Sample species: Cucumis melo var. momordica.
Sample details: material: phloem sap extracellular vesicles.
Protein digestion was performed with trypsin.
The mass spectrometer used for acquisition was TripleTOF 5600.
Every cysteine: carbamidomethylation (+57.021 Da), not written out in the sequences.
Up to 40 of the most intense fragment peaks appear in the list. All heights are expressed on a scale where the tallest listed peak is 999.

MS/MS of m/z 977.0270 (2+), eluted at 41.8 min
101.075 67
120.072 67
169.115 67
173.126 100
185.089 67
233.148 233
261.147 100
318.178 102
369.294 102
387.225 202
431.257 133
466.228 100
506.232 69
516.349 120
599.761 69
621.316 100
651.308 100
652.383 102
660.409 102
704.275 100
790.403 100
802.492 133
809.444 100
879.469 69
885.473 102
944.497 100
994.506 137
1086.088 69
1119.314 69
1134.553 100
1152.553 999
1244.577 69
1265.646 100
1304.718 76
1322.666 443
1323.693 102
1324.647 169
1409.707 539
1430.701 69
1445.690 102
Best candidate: LFLGLSGLGTDAQTLYQR [fairly high]
Explained intensity: 47%
Bond coverage: 8 of 17
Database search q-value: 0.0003
Residues whose order the peaks leave open: L1-L3, G9-T10, A12-R18
Matched peaks:
318.18: FLG internal
431.26: b(4)
790.40: y(15)^2
879.47: y(7)
994.51: y(8)
1134.55: y(10)-H2O
1152.55: y(10)
1265.65: y(11)
1322.67: y(12)
1409.71: y(13)